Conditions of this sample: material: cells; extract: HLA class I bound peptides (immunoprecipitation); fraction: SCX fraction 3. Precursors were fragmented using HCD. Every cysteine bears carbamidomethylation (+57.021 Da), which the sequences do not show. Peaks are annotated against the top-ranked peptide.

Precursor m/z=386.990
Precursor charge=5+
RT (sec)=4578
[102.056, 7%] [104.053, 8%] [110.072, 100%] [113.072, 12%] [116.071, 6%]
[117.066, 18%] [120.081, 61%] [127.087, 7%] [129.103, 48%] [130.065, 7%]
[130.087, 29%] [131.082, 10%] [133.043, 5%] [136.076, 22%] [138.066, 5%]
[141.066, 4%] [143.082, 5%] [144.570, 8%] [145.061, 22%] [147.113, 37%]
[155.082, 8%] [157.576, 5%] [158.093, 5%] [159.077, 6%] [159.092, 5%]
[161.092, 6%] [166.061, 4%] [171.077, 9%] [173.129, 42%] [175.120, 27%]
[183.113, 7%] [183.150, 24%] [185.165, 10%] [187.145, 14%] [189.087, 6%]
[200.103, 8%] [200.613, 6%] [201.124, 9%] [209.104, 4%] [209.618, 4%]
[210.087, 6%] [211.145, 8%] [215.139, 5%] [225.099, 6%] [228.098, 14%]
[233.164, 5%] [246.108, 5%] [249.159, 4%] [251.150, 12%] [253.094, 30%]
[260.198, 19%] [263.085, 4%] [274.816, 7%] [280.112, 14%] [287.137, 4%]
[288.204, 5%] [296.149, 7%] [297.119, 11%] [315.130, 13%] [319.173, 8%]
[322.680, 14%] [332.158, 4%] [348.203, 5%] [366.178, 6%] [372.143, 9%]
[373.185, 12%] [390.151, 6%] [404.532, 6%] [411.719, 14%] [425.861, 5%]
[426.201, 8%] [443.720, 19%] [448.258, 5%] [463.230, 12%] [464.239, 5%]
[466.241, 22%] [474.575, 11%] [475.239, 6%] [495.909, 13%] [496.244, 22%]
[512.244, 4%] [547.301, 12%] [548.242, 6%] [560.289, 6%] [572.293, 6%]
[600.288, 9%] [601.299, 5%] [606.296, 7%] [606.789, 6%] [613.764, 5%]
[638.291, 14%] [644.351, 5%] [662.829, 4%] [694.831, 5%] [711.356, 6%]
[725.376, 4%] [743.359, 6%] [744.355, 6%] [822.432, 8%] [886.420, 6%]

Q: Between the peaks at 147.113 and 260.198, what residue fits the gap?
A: Subtraction gives 113.085, which matches the residue mass of leucine or isoleucine (L/I) (113.084).

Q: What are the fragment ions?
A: y1 at 147.113 | y2 at 260.198 | y4 at 448.258 | y8 at 886.420 | y8²⁺ at 443.720 | y8³⁺ at 296.149 | y9²⁺ at 512.244 | y11²⁺ at 638.291 | y11³⁺ at 425.861 | y12²⁺ at 694.831 | y13²⁺ at 743.359 | y13³⁺ at 495.909 | b2 at 145.061 | b3 at 246.108 | b12²⁺ at 600.288 | y1-H2O at 129.103 | y1-NH3 at 130.087 | y7-CH4SO at 725.376 | y8-CH4SO at 822.432 | y8-CH4SO²⁺ at 411.719 | y11-CH4SO²⁺ at 606.296 | y12-CH4SO²⁺ at 662.829 | y13-CH4SO²⁺ at 711.356 | b3-H2O at 228.098 | b4-H2O at 315.130 | a2 at 117.066 | internal PLH at 348.203 | internal LHD at 366.178 | internal HDH at 390.151 | internal PLHD at 463.230 | immonium M at 104.053 | immonium H at 110.072 | y13³⁺+i at 496.244

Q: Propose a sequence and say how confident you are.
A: SGTSIPLHDHPGM[Oxidation]HGMLK
Reliability: 95%

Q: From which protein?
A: 2-aminoethanethiol dioxygenase (ADO, Q96SZ5), residues 105 to 122.

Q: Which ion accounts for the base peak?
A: Peak at m/z 110.072, assigned immonium H: the immonium ion of histidine.

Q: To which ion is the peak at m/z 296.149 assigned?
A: Ion: y8³⁺. m/z: 296.149. Corresponds to the last 8 residues (PGMHGMLK), charge 3+.